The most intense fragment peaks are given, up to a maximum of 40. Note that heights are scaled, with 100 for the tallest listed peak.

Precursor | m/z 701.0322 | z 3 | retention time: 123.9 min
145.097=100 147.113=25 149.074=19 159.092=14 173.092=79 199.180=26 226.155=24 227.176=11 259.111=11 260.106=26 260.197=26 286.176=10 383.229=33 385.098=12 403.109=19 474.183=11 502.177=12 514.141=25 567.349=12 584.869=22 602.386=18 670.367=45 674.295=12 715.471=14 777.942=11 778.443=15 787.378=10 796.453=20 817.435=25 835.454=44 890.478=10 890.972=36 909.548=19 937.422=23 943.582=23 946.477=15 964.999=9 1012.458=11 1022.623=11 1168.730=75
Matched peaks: y1+ 147.113, y2+ 260.197, y5+ 602.386, y6+ 715.471, y8+ 943.582, y10+ 1168.730, y10++ 584.869, y14++ 777.942, y15++ 835.454, y17++ 964.999, b2+ 173.092, y16-H2O++ 890.478, y16-NH3++ 890.972, a2+ 145.097, internal-IL-CO 199.180, internal-PK 226.155, internal-IL 227.176, internal-MQ 260.106, internal-N(deam)GDD 403.109, internal-PKDIL 567.349, y14++ isotope 778.443
Proposed peptides: {"TAMQN(deam)GDDVPKDILTQIIK": "95%"}
Chemical formula: C90H153N23O32S
Calculated mass: 2100.0773 Da
Error: -1.2 ppm
Explained intensity: 65%
Bonds covered: 9 of 18
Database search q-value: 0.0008
Protein: Cholesterol 24-hydroxylase (LOC127367917, A0A8C4HU88)
Location: 272-290

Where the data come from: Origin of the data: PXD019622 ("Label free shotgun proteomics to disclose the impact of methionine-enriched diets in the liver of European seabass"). The sample was obtained from Dicentrarchus labrax. Conditions of this sample: material: liver; time: 85 days of feeding. The protease here was trypsin. Instrument for these spectra: Q Exactive.